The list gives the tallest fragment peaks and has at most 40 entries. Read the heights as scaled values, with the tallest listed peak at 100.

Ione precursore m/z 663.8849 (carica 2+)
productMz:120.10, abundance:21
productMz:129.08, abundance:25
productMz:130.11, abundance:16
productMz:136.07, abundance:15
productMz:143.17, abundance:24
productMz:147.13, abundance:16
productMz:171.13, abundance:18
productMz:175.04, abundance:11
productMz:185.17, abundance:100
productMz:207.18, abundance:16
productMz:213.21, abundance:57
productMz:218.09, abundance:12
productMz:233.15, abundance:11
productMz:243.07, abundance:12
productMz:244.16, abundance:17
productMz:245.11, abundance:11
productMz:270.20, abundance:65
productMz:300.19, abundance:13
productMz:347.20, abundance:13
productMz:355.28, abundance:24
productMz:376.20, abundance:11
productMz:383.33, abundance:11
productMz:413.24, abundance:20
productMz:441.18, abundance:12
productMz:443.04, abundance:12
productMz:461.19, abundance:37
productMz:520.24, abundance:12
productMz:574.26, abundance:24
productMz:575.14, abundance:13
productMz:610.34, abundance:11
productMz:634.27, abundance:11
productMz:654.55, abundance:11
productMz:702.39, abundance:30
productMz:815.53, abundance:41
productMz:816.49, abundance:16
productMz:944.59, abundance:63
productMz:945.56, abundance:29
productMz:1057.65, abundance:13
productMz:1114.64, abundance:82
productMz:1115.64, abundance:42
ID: VLGIELQINEAK - 0.99
PTMs: none
Error: -0.2 ppm
Bond coverage: 10 of 11
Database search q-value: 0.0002
Source protein: Carbohydrate-binding family 9 (Ccel_3463, B8I288)
Residues: 285-296
Species: Ruminiclostridium cellulolyticum
Precursor neutral mass: 1325.755 Da
Interpreted peaks: {"185.17": "a2", "1114.64": "y10", "270.20": "b3", "944.59": "y8", "213.21": "b2", "1115.64": "y10 isotope", "815.53": "y7", "461.19": "y4", "702.39": "y6", "945.56": "y8 isotope", "129.08": "y1-18", "355.28": "a4", "574.26": "y5", "816.49": "y7 isotope", "147.13": "y1", "1057.65": "y9", "347.20": "y3", "218.09": "y2", "383.33": "b4"}

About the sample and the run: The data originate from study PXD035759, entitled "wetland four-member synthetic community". Sample conditions: organism: Ruminiclostridium cellulolyticum + Desulfovibrio vulgaris + Methanospirillum hungatei + Methanosaeta concilii; strain: H10 + Hildenborough + JF-1 + GP6; material: cells (quad-culture cell pellet); medium: modified VM medium with 10 g/L cellulose. The peptides result from digestion with trypsin. Acquisition details: instrument LTQ Orbitrap Elite, fragmentation HCD. Expect fragment mass errors of up to 0.5 m/z.